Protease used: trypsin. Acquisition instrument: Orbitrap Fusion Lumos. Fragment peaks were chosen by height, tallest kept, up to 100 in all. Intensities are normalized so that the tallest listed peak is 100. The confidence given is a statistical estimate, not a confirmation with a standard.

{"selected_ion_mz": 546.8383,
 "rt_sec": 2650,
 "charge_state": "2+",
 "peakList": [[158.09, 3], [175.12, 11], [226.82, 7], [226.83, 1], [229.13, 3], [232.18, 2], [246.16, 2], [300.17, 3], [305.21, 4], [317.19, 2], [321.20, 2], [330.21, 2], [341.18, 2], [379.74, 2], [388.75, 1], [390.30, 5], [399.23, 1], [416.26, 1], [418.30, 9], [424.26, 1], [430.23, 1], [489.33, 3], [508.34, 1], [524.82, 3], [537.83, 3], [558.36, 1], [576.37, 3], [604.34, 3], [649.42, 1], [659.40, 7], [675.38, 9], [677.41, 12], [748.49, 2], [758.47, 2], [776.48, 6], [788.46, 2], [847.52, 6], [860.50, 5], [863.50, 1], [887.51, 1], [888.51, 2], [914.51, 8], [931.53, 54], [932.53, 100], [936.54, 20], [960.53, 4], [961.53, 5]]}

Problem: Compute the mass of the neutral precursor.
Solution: 1091.662 Da, calculated as (m/z − 1.00728) × 2.

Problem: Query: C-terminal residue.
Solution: R, that is, arginine.

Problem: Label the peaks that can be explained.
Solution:
y1 +R: 175.12
y2 +A: 246.16
y3 +A: 317.19
y4 +V: 416.26
y6 +ST: 604.34
y7 +A: 675.38
b1 +(tmtpro)-I: 418.30
b2 +A: 489.33
b3 +S: 576.37
b4 +T: 677.41
b5 +V: 776.48
b6 +A: 847.52
y1-NH3: 158.09
y2-NH3: 229.13
y3-NH3: 300.17
y4-NH3: 399.23
b3-H2O: 558.36
b4-H2O: 659.40
b5-H2O: 758.47
a1: 390.30
a4: 649.42
a5: 748.49
precursor-H2O^2: 537.83
cleaved tag: 305.21

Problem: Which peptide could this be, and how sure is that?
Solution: (tmtpro)-IASTVAAR
Estimated probability: 99%

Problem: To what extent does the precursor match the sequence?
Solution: The calculated m/z is 546.8385, so the error is -0.3 ppm.